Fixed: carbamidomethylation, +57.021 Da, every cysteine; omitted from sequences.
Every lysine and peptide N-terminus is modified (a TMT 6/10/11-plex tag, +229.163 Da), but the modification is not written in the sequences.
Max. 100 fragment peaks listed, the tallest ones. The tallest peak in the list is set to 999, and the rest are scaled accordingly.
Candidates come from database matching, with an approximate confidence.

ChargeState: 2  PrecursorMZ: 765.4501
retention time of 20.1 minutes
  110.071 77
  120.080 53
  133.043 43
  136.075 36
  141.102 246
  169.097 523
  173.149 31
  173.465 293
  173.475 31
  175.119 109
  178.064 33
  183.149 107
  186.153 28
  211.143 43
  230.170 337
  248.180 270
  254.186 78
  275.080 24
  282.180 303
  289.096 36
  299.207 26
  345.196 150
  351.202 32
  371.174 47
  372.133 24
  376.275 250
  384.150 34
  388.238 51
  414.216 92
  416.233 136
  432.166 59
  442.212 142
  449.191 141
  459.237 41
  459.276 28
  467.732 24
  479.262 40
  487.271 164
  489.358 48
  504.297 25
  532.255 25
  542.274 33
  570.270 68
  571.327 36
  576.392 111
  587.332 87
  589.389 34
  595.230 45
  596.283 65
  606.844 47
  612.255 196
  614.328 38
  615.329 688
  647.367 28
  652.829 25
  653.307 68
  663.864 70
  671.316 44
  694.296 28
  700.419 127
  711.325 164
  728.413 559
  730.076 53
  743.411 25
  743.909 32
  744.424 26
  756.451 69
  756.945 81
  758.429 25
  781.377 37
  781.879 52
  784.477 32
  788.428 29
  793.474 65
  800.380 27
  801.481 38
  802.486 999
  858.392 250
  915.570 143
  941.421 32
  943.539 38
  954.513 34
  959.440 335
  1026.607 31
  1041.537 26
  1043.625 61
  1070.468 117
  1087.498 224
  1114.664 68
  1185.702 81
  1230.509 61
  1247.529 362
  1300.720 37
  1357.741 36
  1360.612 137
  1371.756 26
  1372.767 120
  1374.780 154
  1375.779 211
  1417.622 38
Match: DAAQIPESLK
Confidence: 0.99
Modifications: only the fixed ones; Mass error: -0.7 ppm; Share of listed intensity explained: 39%; Cleavages seen: 8 of 9; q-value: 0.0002; Protein match: dihydroorotase (CTHT_0063400, G0SED9); Protein positions: 327-336; Precursor neutral mass: 1528.886 Da; Stretches of unproven order: P6-E7
Fragment annotation: 230.17: tag ion; 345.20: b(1); 376.28: y(1); 388.24: a(2); 416.23: b(2); 459.28: a(3); 487.27: b(3); 489.36: y(2); 576.39: y(3); 587.33: a(4); 615.33: b(4); 700.42: a(5); 728.41: b(5); 756.45: prec-H2O++; 784.48: y(5)-H2O; 802.49: y(5); 915.57: y(6); 954.51: b(7); 1026.61: y(7)-NH3; 1041.54: b(8); 1043.63: y(7); 1114.66: y(8); 1185.70: y(9)

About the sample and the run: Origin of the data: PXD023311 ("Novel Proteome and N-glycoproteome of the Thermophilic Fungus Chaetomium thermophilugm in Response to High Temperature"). Species: Thermochaetoides thermophila. Sample details: strain: CGMCC 3.17990; material: mycelium; medium: CCM medium; time: 3 days growth; temperature: 30, 50 and 55 °C mixed in one TMT set; fraction: 15. Protease for the digest: trypsin. The peptide ions were fragmented by HCD; the mass spectrometer was Q Exactive Plus.